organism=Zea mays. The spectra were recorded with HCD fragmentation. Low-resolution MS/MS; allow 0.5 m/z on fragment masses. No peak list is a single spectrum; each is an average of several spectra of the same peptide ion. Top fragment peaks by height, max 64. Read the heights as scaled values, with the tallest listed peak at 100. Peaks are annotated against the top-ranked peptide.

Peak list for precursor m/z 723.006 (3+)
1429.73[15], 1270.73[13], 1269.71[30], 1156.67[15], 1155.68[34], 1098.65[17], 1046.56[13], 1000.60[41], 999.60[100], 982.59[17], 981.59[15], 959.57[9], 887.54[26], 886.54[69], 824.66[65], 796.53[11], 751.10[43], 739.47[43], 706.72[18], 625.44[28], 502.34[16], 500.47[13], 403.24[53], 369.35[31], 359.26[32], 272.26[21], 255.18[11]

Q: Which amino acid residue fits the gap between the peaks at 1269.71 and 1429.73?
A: The two peaks differ by 160.02; this matches cysteine (C) with carbamidomethylation, residue mass 160.03.

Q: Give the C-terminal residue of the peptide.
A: R = arginine.

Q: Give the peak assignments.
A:
255.18: y2-NH3
272.26: y2
359.26: y3
403.24: b4-H2O
500.47: y8^2
502.34: b5-H2O
625.44: y5
739.47: y6
751.10: y13^2
824.66: y14^2
886.54: y7
887.54: y7 13C
981.59: y8-H2O
982.59: y8-NH3
999.60: y8
1000.60: y8 13C
1098.65: y9
1155.68: y10
1156.67: y10 13C
1269.71: y11
1270.73: y11 13C
1429.73: y12

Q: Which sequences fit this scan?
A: EAYGVFAC[Carbamidomethyl]NGVLFNHESPR (very high)